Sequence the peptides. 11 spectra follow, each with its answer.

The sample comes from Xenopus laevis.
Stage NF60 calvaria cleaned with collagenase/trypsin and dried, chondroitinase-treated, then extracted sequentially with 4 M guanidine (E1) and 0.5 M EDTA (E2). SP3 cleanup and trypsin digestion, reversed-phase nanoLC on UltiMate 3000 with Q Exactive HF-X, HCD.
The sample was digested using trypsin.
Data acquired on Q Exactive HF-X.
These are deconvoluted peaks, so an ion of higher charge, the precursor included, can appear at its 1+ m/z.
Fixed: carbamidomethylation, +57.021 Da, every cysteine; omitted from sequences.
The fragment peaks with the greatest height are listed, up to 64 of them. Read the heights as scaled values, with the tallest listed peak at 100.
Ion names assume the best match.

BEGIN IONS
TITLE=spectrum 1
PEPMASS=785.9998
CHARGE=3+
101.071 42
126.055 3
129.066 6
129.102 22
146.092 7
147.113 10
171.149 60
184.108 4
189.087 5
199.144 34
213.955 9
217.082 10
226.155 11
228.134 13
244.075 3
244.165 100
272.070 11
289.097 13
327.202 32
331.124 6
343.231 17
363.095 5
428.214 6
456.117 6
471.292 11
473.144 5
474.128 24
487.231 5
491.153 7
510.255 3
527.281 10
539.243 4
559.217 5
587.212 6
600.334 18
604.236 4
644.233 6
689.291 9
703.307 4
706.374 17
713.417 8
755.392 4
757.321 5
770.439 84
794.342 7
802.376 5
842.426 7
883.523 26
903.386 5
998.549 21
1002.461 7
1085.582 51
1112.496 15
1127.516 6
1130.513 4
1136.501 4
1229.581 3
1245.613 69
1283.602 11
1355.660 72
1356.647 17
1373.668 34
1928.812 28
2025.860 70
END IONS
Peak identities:
147.113,y1
1136.501,y10
1928.812,y16
2025.860,y17
217.082,b2
331.124,b3
129.102,y1-H2O
189.087,a2
Match: TDNPPECYKDGPENFMNEAK
Chance of being right: 90%
Bonds covered: 5 of 19
Stretches of unproven order: T1-D2, P5-D10, G11-A19

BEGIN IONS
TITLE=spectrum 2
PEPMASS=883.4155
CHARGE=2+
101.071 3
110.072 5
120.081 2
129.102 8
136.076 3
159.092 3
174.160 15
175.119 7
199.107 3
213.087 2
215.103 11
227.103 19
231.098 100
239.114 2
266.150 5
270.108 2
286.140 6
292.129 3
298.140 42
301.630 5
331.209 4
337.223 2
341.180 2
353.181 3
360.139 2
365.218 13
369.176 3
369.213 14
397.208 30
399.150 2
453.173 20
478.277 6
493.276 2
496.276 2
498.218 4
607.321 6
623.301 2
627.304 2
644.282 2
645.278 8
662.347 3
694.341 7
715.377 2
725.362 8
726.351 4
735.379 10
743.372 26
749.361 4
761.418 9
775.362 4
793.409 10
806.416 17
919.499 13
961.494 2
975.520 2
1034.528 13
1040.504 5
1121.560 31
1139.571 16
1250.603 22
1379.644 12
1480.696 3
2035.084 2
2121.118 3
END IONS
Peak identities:
175.119,y1
331.209,y3
478.277,y4
607.321,y5
735.379,y6
806.416,y7
919.499,y8
1034.528,y9
1121.560,y10
1250.603,y11
1379.644,y12
1480.696,y13
215.103,b2
286.140,b3
645.278,b6
369.176,b4-H2O
498.218,b5-H2O
360.139,TEE internal
101.071,imm(Q)
120.081,imm(F)
Match: VDATEESDLAQEFGVR
Chance of being right: 99%
Bonds covered: 13 of 15
Stretches of unproven order: V1-D2, G14-V15

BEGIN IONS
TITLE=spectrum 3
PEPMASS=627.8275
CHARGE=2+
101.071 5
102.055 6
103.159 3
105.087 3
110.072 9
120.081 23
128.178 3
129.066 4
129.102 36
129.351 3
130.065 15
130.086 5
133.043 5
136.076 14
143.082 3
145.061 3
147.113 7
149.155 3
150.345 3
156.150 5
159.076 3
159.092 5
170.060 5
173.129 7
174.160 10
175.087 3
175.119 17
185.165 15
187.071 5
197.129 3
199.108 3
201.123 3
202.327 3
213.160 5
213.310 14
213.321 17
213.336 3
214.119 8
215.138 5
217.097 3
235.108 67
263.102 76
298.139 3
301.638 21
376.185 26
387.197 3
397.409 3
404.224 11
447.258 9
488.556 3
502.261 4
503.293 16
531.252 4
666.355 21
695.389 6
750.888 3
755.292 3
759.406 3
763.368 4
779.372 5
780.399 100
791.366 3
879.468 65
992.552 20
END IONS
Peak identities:
175.119,y1
404.224,y3
503.293,y4
666.355,y5
780.399,y6
879.468,y7
992.552,y8
263.102,b2
376.185,b3
387.197,y3-NH3
763.368,y6-NH3
235.108,a2
185.165,LV-CO internal
213.160,LV internal
214.119,VN internal
101.071,imm(Q)
120.081,imm(F)
136.076,imm(Y)
Match: DFLVNYVQTR
Chance of being right: 99%
Bonds covered: 7 of 9
Stretches of unproven order: D1-F2, Q8-T9

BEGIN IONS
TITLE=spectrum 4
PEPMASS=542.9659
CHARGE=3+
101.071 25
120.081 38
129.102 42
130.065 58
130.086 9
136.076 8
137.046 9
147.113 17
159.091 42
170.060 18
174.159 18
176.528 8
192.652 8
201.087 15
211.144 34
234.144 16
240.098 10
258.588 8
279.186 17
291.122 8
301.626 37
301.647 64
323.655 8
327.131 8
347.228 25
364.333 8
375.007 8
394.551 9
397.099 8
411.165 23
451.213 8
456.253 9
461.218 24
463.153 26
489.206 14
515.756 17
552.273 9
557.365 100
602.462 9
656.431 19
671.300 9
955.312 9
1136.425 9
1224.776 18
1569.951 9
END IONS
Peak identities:
147.113,y1
234.144,y2
347.228,y3
557.365,y5
279.186,y5(2+)
656.431,y6
201.087,b2
129.102,y1-H2O
130.086,y1-NH3
552.273,b5-H2O
101.071,imm(Q)
159.091,imm(W)
Match: EALQQAGSWVPLLSK
Chance of being right: 90%
Bonds covered: 6 of 14
Stretches of unproven order: E1-A2, L3-W9, P11-L12

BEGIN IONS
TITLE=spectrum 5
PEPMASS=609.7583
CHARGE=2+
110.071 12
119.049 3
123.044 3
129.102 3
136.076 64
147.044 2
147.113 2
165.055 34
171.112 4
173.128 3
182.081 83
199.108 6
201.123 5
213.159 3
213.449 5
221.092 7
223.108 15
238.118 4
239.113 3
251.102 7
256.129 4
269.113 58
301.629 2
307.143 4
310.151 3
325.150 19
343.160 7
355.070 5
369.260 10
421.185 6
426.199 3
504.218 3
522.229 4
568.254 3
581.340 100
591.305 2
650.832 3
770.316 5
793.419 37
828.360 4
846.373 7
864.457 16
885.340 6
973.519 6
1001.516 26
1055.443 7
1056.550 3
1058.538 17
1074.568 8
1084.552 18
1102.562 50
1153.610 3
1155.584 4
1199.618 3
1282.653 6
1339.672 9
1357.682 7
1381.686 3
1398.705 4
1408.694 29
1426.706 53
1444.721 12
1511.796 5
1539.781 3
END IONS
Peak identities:
147.113,y1
307.143,y2
421.185,y3
568.254,y4
770.316,y6
885.340,y7
1055.443,y9
221.092,b2
129.102,y1-H2O
136.076,imm(Y)
Match: YGLDSDFNCK
Chance of being right: 90%
Bonds covered: 8 of 9
Stretches of unproven order: S5-D6

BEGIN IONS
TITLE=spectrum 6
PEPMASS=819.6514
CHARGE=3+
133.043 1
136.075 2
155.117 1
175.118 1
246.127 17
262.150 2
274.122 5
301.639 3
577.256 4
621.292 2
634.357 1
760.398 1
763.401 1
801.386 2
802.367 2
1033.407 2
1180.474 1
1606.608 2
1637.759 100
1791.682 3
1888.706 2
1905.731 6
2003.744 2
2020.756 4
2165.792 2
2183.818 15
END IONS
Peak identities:
175.118,y1
621.292,y6
1033.407,y9
1180.474,y10
1606.608,y13
1791.682,y15
1905.731,y16
2020.756,y17
2183.818,y18
274.122,b2
1888.706,y16-NH3
2003.744,y17-NH3
2165.792,y18-H2O
133.043,a1
246.127,a2
136.075,imm(Y)
Match: CIYDNGQCEHFCHDNSSTGR
Chance of being right: 90%
Bonds covered: 9 of 19
Stretches of unproven order: C1-I2, G6-Q7, C8-H10, C12-D14, N15-G19

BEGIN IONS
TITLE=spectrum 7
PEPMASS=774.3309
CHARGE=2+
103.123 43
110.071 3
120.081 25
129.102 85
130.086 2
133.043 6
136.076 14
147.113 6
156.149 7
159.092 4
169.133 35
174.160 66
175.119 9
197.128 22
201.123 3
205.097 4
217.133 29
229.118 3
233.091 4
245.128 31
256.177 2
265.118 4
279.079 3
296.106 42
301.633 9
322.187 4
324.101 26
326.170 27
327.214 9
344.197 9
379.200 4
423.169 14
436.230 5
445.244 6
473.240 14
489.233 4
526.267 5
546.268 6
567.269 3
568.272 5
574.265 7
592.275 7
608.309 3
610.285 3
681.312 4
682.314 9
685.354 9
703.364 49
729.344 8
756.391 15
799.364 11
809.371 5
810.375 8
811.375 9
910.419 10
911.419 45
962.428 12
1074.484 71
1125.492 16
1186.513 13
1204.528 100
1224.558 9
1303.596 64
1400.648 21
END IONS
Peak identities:
147.113,y1
379.200,y3
526.267,y4
799.364,y7
962.428,y8
1125.492,y9
1224.558,y10
324.101,b2
423.169,b3
129.102,y1-H2O
130.086,y1-NH3
133.043,a1
296.106,a2
120.081,imm(F)
136.076,imm(Y)
Match: CYVYYGSEFTMK
Chance of being right: 99%
Bonds covered: 7 of 11
Stretches of unproven order: C1-Y2, G6-E8, T10-M11

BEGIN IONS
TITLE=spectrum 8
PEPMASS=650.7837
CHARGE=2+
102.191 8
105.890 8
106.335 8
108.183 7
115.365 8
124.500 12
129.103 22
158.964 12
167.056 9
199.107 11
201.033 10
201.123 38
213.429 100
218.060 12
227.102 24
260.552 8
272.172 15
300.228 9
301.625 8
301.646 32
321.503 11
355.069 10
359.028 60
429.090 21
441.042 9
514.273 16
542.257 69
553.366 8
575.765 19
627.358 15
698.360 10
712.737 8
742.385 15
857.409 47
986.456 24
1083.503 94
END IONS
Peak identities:
272.172,y2
514.273,y4
627.358,y5
742.385,y6
857.409,y7
986.456,y8
1083.503,y9
542.257,y9(2+)
218.060,b2
Match: GCPEDDIQNPR
Chance of being right: 99%
Bonds covered: 7 of 10
Stretches of unproven order: G1-C2, Q8-N9, P10-R11

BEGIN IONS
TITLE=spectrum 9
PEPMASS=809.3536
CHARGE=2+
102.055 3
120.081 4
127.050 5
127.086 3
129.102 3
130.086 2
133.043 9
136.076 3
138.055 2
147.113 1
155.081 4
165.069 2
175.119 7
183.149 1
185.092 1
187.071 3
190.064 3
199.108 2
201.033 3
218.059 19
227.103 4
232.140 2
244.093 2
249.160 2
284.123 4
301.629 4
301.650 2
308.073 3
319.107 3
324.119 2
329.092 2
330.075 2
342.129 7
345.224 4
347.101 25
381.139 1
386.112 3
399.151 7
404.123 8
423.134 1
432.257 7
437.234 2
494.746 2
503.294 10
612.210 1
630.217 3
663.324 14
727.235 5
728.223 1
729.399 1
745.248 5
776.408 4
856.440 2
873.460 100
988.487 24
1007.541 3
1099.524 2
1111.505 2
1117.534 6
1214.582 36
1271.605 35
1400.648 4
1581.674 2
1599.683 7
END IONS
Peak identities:
175.119,y1
345.224,y3
432.257,y4
503.294,y5
663.324,y6
776.408,y7
873.460,y8
437.234,y8(2+)
988.487,y9
494.746,y9(2+)
1117.534,y10
1214.582,y11
1271.605,y12
1400.648,y13
218.059,b2
347.101,b3
404.123,b4
630.217,b6
745.248,b7
856.440,y8-NH3
1099.524,y10-H2O
329.092,b3-H2O
386.112,b4-H2O
612.210,b6-H2O
727.235,b7-H2O
133.043,a1
190.064,a2
319.107,a3
127.086,GP-CO internal
155.081,GP internal
187.071,GE internal
199.108,PE-CO internal
227.103,PE internal
244.093,GEG internal
284.123,EGP internal
324.119,PED-H2O internal
342.129,PED internal
399.151,GPED internal
102.055,imm(E)
Match: CGEGPEDPLCASGLR
Chance of being right: 99%
Bonds covered: 12 of 14
Stretches of unproven order: C1-G2, G13-L14

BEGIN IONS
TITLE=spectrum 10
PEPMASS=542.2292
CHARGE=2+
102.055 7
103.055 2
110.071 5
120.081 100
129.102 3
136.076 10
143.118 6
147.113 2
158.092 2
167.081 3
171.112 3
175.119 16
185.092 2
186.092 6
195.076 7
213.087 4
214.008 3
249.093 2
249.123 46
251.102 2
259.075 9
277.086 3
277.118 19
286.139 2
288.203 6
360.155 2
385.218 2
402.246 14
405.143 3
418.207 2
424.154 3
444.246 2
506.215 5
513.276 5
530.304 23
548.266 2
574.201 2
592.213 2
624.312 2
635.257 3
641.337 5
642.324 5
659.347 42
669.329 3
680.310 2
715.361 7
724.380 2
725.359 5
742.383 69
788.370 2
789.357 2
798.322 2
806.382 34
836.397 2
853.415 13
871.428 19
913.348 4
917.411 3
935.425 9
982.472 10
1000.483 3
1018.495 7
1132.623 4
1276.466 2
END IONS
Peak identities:
175.119,y1
506.215,y5
798.322,y7
913.348,y8
171.112,b2
286.139,b3
158.092,y1-NH3
143.118,a2
102.055,imm(E)
136.076,imm(Y)
Match: GIDYEGGGCR
Chance of being right: 90%
Bonds covered: 4 of 9
Stretches of unproven order: G1-I2, Y4-E5, G6-C9

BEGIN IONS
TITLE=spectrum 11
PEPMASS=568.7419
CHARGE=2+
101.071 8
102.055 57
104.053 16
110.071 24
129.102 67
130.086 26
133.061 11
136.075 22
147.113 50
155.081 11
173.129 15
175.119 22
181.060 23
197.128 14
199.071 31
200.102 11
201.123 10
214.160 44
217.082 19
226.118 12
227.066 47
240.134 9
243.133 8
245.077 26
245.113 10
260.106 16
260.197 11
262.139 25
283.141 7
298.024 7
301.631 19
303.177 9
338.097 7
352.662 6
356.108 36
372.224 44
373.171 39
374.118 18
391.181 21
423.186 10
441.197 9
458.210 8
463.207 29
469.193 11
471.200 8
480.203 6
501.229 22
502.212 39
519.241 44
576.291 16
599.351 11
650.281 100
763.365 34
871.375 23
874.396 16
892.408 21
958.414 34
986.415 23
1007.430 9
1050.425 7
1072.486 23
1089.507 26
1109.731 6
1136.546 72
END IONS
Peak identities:
147.113,y1
262.139,y2
391.181,y3
519.241,y4
650.281,y5
763.365,y6
892.408,y7
1007.430,y8
245.077,b2
374.118,b3
129.102,y1-H2O
130.086,y1-NH3
245.113,y2-NH3
373.171,y3-H2O
501.229,y4-H2O
502.212,y4-NH3
874.396,y7-H2O
227.066,b2-H2O
356.108,b3-H2O
469.193,b4-H2O
102.055,a1
217.082,a2
243.133,EL internal
260.106,MQ internal
101.071,imm(Q)
104.053,imm(M)
Match: EDELMQEDK
Chance of being right: 99%
Bonds covered: 8 of 8
Stretches of unproven order: none